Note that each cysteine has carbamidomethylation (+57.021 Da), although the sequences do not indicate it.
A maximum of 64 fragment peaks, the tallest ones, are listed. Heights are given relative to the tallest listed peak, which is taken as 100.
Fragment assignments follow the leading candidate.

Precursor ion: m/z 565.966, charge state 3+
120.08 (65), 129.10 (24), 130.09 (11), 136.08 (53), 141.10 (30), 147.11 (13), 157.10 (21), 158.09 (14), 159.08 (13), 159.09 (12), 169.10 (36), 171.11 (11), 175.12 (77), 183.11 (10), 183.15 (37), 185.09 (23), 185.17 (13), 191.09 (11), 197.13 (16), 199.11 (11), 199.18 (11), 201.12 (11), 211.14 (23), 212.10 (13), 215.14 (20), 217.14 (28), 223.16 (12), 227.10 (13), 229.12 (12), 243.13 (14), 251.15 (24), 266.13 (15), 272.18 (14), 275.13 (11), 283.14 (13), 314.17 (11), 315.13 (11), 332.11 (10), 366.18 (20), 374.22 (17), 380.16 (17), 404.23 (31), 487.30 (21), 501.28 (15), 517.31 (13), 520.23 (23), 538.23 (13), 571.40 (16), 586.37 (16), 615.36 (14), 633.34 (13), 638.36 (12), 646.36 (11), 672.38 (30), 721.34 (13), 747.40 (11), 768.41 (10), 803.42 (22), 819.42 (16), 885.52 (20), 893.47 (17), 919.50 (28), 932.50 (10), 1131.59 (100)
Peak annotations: 175.12 is y1; 374.22 is y3; 487.30 is y4; 615.36 is y5; 672.38 is y6; 803.42 is y7; 229.12 is b2; 366.18 is b3; 893.47 is b8; 158.09 is y1-17; 633.34 is b6-18; 201.12 is a2
Assignment: DLHATILEMGQLAQR (confidence 0.99)
Mods: none | Calculated mass: 1694.8774 Da | Matched intensity: 21% | Bond coverage: 8 of 14 | Protein: Phosphate-specific transport system accessory protein PhoU (SRIMR7_16395, A0ABY3Z0C0) | Location: 116-130 | Species: Streptomyces rimosus | Neutral mass: 1694.876 Da | Order taken from the database: D1-L2, A4-E8, A13-Q14

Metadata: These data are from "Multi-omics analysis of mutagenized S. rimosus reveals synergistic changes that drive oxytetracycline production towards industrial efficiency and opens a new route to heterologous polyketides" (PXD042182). The biological material was derived from Streptomyces rimosus subsp. rimosus. Conditions of this sample: material: cells. Cleaved with trypsin. Analysis was carried out on Q Exactive HF. These are deconvoluted peaks, so an ion of higher charge, the precursor included, can appear at its 1+ m/z.